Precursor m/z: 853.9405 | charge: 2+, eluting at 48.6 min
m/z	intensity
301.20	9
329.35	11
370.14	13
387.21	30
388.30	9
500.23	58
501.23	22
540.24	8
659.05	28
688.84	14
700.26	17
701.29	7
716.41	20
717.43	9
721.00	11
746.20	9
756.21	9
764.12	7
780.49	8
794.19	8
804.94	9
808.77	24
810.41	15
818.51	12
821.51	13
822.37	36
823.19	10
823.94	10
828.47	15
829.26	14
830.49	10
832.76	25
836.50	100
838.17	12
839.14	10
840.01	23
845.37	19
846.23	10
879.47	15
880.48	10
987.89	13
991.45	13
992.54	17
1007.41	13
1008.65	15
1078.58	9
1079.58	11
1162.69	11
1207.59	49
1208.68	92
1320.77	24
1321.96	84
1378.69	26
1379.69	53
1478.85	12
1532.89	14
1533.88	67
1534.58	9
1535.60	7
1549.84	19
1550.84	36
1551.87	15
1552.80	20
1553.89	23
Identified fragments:
387.21  y3 +PDR
500.23  y4 +I
700.26  y6 +AE
828.47  y7 +Q
991.45  y8 +Y
1321.96  y10 +C[+57.0215]K[+42.0106]
1378.69  y11 +G
329.35  b1 +[+229.1629]-V
716.41  b4 +GC[+57.0215]K[+42.0106]
879.47  b5 +Y
1007.41  b6 +Q
1078.58  b7 +A
540.24  b7 2+
1207.59  b8 +E
1320.77  b9 +I
1532.89  b11 +PD
370.14  y3-NH3
810.41  y7-H2O
301.20  a1
388.30  y3 isotope
501.23  y4 isotope
701.29  y6 isotope
717.43  b4 isotope
880.48  b5 isotope
Suggested sequence: [+229.1629]-VGC[+57.0215]K[+42.0106]YQAEIPDR
Match probability: 0.99
Modifications: a TMT 6/10/11-plex tag on the N-terminus, carbamidomethylation on C3 and acetylation on K4
Theoretical neutral mass: 1705.8660 Da
Error: +0.2 ppm
Share of listed intensity explained: 37%
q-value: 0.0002
Species: Homo sapiens
Observed mass: 1705.866 Da
Order not shown by the fragments: C3-K4, P10-D11

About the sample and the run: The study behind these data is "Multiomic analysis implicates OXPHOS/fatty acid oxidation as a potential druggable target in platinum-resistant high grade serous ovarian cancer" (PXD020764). The sample was sourced from Homo sapiens. The sample: material: cells; health: high grade serous ovarian cancer; extract: acetyl-lysine peptide enrichment (acetylome); multiplexed conditions: cell line pairs (platinum-sensitive and resistant), carboplatin 8 h, 24 h or vehicle, plus bridge channel. Digested with trypsin. Fragment spectra were generated by CID and measured on Orbitrap Fusion. Fragment masses are of low resolution, good to about 0.5 m/z.